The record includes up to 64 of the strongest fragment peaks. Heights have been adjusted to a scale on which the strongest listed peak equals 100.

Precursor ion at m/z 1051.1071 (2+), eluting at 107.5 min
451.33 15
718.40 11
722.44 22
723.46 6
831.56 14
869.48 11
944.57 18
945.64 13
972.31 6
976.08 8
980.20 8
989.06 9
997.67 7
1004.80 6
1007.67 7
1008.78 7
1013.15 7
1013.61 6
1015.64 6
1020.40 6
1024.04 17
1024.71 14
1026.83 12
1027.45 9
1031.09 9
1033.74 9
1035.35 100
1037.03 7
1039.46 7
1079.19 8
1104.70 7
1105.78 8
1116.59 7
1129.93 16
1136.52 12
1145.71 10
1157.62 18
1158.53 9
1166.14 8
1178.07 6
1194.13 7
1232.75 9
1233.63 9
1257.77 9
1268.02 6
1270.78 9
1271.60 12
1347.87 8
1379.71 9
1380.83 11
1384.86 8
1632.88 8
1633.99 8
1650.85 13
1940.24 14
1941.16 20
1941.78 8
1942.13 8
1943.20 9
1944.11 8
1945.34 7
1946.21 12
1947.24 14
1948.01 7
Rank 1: [TMTpro]-GVQELLC[Carbamidomethyl]QFGTLK[TMTpro], probability 0.99
Modified residues: a TMTpro tag on the N-terminus, carbamidomethylation on C7 and a TMTpro tag on K13 | Elemental formula: C82[13C]14H159N19[15N]4O26S | Mass error: +4.7 ppm | Source protein: CD177 molecule (CD177, F7H098) | Residues: 231-243 | Protein's organism: Macaca mulatta
Fragment ions: 722.44 (y4) | 1157.62 (y7) | 944.57 (b6) | 451.33 (y1) | 831.56 (b5) | 945.64 (b6 isotope) | 1650.85 (b12) | 869.48 (y5) | 718.40 (b4) | 1379.71 (b9) | 1158.53 (y7 isotope) | 1270.78 (y8) | 1232.75 (b8) | 1632.88 (b12-H2O) | 1104.70 (b7) | 997.67 (y6) | 723.46 (y4 isotope)

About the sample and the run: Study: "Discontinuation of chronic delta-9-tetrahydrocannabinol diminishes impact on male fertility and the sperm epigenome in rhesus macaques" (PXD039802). Sample: Macaca mulatta. Recorded for this sample: run type: fraction series; material: seminal fluid; mixed conditions: pre-THC, moderate THC, heavy THC and post-discontinuation samples plus pooled reference. Cleaved with trypsin. Which instrument? Orbitrap Fusion. Fragment tolerance: 0.5 m/z.